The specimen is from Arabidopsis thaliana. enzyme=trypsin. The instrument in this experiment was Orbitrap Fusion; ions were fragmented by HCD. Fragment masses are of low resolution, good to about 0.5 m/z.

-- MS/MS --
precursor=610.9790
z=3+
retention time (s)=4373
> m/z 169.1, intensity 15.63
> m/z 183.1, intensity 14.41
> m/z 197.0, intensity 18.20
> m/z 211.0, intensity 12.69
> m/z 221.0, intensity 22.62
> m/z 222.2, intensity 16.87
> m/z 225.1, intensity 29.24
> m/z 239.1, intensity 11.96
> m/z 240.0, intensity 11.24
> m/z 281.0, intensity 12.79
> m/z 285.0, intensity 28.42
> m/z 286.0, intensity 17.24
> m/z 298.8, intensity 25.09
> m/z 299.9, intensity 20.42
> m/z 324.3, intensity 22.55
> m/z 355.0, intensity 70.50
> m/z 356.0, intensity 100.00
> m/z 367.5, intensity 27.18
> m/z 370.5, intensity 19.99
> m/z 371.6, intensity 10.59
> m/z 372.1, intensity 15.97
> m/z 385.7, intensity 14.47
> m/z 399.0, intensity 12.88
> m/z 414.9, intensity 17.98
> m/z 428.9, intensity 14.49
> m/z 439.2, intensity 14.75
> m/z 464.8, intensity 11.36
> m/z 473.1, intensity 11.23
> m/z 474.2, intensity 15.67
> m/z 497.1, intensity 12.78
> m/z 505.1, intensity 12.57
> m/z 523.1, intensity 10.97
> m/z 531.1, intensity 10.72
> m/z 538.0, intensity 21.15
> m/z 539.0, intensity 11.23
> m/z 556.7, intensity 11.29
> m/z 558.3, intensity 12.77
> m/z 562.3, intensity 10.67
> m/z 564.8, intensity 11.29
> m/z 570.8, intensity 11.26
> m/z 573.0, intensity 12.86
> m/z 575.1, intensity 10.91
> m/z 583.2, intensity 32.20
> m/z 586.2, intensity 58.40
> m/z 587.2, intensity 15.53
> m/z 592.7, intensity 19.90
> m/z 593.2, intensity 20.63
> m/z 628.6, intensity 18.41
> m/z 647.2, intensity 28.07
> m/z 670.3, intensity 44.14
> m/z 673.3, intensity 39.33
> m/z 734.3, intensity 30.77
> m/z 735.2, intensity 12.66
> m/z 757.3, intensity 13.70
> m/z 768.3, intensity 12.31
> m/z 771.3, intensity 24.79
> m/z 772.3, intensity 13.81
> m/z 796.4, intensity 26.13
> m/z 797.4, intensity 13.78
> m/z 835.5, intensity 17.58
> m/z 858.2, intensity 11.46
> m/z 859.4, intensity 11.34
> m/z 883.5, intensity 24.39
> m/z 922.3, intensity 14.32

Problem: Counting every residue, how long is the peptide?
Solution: 16 residues long.

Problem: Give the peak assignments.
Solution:
- b2, 285.0
- b4, 439.2
- b5, 586.2
- b5 13C, 587.2
- b12^2+, 647.2
- y6, 734.3
- y6 13C, 735.2
- a7, 768.3
- b7, 796.4
- b7 13C, 797.4
- y8, 922.3

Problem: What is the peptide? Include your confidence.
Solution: HFGPFPLLTSPVEM(ox)SR (prob. 90%)